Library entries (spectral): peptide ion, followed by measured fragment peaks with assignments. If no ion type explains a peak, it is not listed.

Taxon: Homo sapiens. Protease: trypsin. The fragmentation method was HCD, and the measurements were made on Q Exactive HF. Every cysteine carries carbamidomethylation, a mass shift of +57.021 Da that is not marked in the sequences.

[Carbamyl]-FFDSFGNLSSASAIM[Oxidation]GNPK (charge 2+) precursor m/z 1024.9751
- mz 120.081 intensity 0.97 <immonium F>
- mz 129.102 intensity 0.23 <y1-H2O>
- mz 147.113 intensity 0.15 <y1>
- mz 163.087 intensity 0.58 <a1>
- mz 191.081 intensity 0.82 <b1>
- mz 207.113 intensity 0.13 <internal-SF-CO>
- mz 226.154 intensity 0.20 <y2-H2O>
- mz 235.107 intensity 0.13 <internal-SF>
- mz 244.166 intensity 0.75 <y2>
- mz 263.102 intensity 0.15 <internal-FD>
- mz 319.141 intensity 0.10 <internal-FGN>
- mz 332.124 intensity 0.66 <internal-FDS-H2O>
- mz 338.150 intensity 0.38 <b2>
- mz 350.134 intensity 0.35 <internal-FDS>
- mz 358.208 intensity 0.12 <y3>
- mz 415.229 intensity 0.44 <y4>
- mz 453.178 intensity 0.32 <b3>
- mz 497.205 intensity 0.13 <internal-FDSF>
- mz 498.267 intensity 0.55 <y5-CH4SO>
- mz 522.198 intensity 0.60 <b4-H2O>
- mz 540.208 intensity 0.38 <b4>
- mz 562.265 intensity 0.41 <y5>
- mz 669.267 intensity 0.32 <b5-H2O>
- mz 675.353 intensity 0.26 <y6>
- mz 682.385 intensity 0.12 <y7-CH4SO>
- mz 746.391 intensity 0.22 <y7>
- mz 769.422 intensity 0.27 <y8-CH4SO>
- mz 833.422 intensity 0.52 <y8>
- mz 840.462 intensity 0.20 <y9-CH4SO>
- mz 904.450 intensity 0.34 <y9>
- mz 927.488 intensity 0.42 <y10-CH4SO>
- mz 954.400 intensity 0.13 <b8-NH3>
- mz 971.426 intensity 0.40 <b8>
- mz 991.485 intensity 0.54 <y10>
- mz 1014.522 intensity 0.75 <y11-CH4SO>
- mz 1078.519 intensity 1.00 <y11>
- mz 1127.606 intensity 0.18 <y12-CH4SO>
- mz 1191.606 intensity 0.29 <y12>
- mz 1298.669 intensity 0.35 <y14-CH4SO>
- mz 1305.634 intensity 0.16 <y13>
- mz 1345.640 intensity 0.11 <y14-NH3>
- mz 1362.675 intensity 0.37 <y14>
- mz 1509.731 intensity 0.10 <y15>
Probability: 85%